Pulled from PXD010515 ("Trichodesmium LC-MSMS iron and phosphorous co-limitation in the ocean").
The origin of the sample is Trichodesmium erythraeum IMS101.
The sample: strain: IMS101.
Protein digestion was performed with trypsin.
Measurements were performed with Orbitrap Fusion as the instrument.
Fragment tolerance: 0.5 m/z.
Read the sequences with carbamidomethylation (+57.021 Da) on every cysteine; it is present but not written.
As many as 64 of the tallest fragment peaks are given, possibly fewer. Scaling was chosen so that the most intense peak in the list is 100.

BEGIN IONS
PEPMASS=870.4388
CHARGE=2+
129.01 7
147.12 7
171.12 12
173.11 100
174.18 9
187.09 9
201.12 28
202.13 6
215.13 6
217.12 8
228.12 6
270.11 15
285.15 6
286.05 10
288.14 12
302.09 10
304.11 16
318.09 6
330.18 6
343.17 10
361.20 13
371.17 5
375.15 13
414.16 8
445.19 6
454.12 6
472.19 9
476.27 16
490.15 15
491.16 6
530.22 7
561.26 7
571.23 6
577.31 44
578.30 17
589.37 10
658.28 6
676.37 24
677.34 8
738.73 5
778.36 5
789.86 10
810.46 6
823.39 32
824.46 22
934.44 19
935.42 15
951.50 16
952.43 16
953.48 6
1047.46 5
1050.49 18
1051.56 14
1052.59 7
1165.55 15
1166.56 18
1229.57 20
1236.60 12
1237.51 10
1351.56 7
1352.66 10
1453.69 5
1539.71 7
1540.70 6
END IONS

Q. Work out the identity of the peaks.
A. y1 = 147.12; y3 = 361.20; y5 = 577.31; y6 = 676.37; y7 = 823.39; y8 = 951.50; y9 = 1050.49; y10 = 1165.55; y11 = 1236.60; y14 = 1539.71; b2 = 201.12; b3 = 288.14; y1-H2O = 129.01; y3-H2O = 343.17; y6-H2O = 658.28; y8-NH3 = 934.44; b3-H2O = 270.11; b4-H2O = 371.17; b10-NH3 = 1047.46; a2 = 173.11; y4 or a5 = 476.27; y5 13C = 578.30; y6 13C = 677.34; y9 13C = 1051.56; y11 13C = 1237.51; y14 13C = 1540.70

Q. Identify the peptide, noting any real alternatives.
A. SISTDADVQFVTDTLK
Probability correct: 0.99